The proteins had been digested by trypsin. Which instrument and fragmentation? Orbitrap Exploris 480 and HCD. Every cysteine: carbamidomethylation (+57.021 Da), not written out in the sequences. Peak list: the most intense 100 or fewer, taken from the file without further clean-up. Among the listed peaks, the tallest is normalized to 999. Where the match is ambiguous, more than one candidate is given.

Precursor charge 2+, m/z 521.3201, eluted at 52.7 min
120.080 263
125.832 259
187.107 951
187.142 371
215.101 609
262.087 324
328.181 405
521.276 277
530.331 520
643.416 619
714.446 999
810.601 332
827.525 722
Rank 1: DVLAILELR
Confidence in the match: high
Alternative assignments: none close
Molecular formula: C47H84N12O14
Theoretical neutral mass: 1040.6230 Da
Precursor error: +2.5 ppm
Intensity explained: 73%
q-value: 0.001
Measured neutral mass: 1040.626 Da
Order not fixed by the main ion series: D1-V2, L6-R9
Labelled peaks: a2 at 187.107, b2 at 215.101, b3 at 328.181, y4 at 530.331, y5 at 643.416, y6 at 714.446, y7 at 827.525